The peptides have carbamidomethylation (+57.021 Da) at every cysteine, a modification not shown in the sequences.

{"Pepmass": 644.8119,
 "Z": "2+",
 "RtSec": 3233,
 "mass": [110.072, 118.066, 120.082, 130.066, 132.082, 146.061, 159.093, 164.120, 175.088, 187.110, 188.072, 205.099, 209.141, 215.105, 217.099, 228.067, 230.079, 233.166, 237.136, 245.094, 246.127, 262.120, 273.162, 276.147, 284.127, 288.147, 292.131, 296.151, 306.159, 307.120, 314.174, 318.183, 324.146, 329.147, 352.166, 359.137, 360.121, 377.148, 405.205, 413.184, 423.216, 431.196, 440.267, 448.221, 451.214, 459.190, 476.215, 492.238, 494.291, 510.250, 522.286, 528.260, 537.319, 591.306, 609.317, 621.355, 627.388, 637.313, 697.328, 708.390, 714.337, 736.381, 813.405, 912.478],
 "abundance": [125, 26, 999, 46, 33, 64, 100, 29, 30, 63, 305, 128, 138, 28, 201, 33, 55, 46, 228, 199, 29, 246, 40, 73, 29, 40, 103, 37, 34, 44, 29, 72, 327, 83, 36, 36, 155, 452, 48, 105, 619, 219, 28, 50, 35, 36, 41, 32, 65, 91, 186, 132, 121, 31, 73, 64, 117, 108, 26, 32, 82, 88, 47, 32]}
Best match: FNDVVWHVSW (0.99)
Mods: none
Formula: C63H81N15O15
Monoisotopic mass: 1287.6037 Da
Intensity explained: 67%
Bond coverage: 7 of 9
Protein match: Protein SEC13 homolog (SEC13, P55735)
Location: 261-270
Interpreted peaks:
110.072,immonium H
120.082,immonium F
159.093,immonium W
187.110,int VS
205.099,y1
209.141,int HV-CO
215.105,int DV
230.079,int ND
237.136,int HV
245.094,b2-NH3
262.120,b2
292.131,y2
296.151,int WH-CO
314.174,int DVV
324.146,int WH
329.147,int NDV
359.137,b3-H2O
360.121,b3-NH3
377.148,b3
423.216,int VWH
448.221,a4
459.190,b4-NH3
476.215,b4
510.250,y4-H2O
522.286,int VVWH
528.260,y4
714.337,y5
813.405,y6
912.478,y7

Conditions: Taxonomy: Homo sapiens. Fragmentation = HCD.